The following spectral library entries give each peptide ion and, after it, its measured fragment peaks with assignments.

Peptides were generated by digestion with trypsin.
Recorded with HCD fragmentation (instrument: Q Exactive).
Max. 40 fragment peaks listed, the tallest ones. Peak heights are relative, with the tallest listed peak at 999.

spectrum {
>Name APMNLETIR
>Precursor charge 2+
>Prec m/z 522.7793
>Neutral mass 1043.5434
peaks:
[141.102, 312] "a2"
[143.118, 207]
[153.102, 248]
[157.133, 39]
[169.097, 232] "b2"
[171.112, 97]
[175.118, 270] "y1"
[201.105, 322] "internal PM-CO"
[228.134, 49] "internal NL"
[229.099, 167] "internal PM"
[282.127, 97] "b3-H2O"
[288.202, 45] "y2"
[299.061, 50]
[300.062, 125]
[301.058, 251]
[343.141, 152] "internal PMN"
[347.974, 41]
[389.251, 167] "y3"
[432.236, 45]
[478.747, 84] "y8-NH3^2"
[487.260, 355] "y8^2"
[518.291, 275] "y4"
[530.261, 94]
[569.294, 113]
[617.345, 107]
[631.375, 369] "y5"
[667.348, 49]
[717.347, 47]
[718.350, 81]
[727.407, 40] "y6-H2O"
[728.393, 144] "y6-NH3"
[745.418, 989] "y6"
[780.422, 45]
[788.404, 40]
[859.442, 52]
[876.457, 999] "y7"
[887.436, 100]
[950.497, 40]
[973.507, 155] "y8"
[1029.505, 39]
}
ID confidence: 99%

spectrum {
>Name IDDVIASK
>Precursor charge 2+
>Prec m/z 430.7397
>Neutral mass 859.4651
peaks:
[143.117, 59]
[147.113, 215] "y1"
[157.133, 98] "internal IA-CO"
[183.113, 182]
[185.129, 66] "internal IA"
[187.108, 72] "internal DV-CO"
[201.123, 350] "a2"
[208.953, 86]
[211.144, 40]
[215.102, 90] "internal DV"
[218.150, 170]
[229.118, 186] "b2"
[231.061, 50] "internal DD"
[249.090, 45]
[260.196, 87]
[288.203, 51]
[302.135, 45]
[305.182, 575] "y3"
[326.171, 74]
[328.187, 51] "internal DVI"
[330.129, 294] "internal DDV"
[344.145, 108] "b3"
[344.977, 49]
[359.029, 41]
[361.026, 51]
[373.208, 145]
[397.207, 62]
[415.220, 58] "a4"
[418.265, 299] "y4"
[443.215, 75] "b4"
[470.189, 52]
[504.247, 43]
[512.235, 44]
[517.335, 205] "y5"
[538.251, 43]
[585.363, 50]
[632.360, 442] "y6"
[674.360, 47]
[729.381, 57] "y7-H2O"
[747.387, 999] "y7"
}
ID confidence: 98%

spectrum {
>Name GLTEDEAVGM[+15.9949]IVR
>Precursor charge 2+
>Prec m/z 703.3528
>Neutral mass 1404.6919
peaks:
[143.118, 444] "a2"
[171.113, 330] "b2"
[175.119, 381] "y1"
[185.092, 54]
[187.071, 145]
[199.180, 189]
[203.102, 192] "internal TE-CO"
[213.087, 141] "internal TE-H2O"
[227.139, 57]
[231.097, 200] "internal TE"
[245.077, 121] "internal ED"
[254.149, 292] "b3-H2O"
[272.161, 188] "b3"
[274.187, 138] "y2"
[316.113, 235] "internal DEA"
[328.113, 54] "internal TED-H2O"
[346.123, 235] "internal TED"
[383.194, 125] "b4-H2O"
[387.272, 112] "y3"
[498.221, 121] "b5-H2O"
[527.330, 718] "y5-CH4SO"
[591.329, 999] "y5"
[618.326, 110]
[626.399, 391] "y6-CH4SO"
[690.397, 440] "y6"
[697.435, 555] "y7-CH4SO"
[735.385, 263]
[748.397, 68]
[761.436, 606] "y7"
[826.474, 387] "y8-CH4SO"
[885.447, 257]
[890.477, 282] "y8"
[941.502, 505] "y9-CH4SO"
[1005.504, 573] "y9"
[1070.537, 239]
[1134.552, 239] "y10"
[1135.539, 204]
[1171.592, 183] "y11-CH4SO"
[1186.630, 120]
[1235.596, 140] "y11"
}
ID confidence: 99%

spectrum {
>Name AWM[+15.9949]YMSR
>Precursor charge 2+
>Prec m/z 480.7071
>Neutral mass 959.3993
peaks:
[147.112, 55]
[157.133, 44]
[159.091, 138] "immonium W"
[170.060, 56]
[175.119, 210] "y1"
[187.086, 358]
[199.107, 67]
[201.123, 48]
[207.113, 580]
[225.124, 37]
[227.102, 67]
[230.128, 387] "a2"
[249.159, 199]
[257.177, 186]
[258.099, 37]
[258.122, 275] "b2"
[277.154, 44]
[354.148, 39]
[392.206, 43]
[393.192, 49] "y3"
[395.185, 36]
[437.672, 43]
[448.753, 54]
[508.252, 72]
[513.267, 37]
[556.254, 459] "y4"
[561.800, 168]
[567.335, 119]
[572.249, 51]
[612.263, 59]
[613.272, 159]
[622.268, 48]
[639.291, 999] "y5-CH4SO"
[639.385, 48]
[684.311, 419]
[703.287, 514] "y5"
[768.053, 37]
[783.412, 184]
[847.377, 119]
[896.498, 187]
}
ID confidence: 95%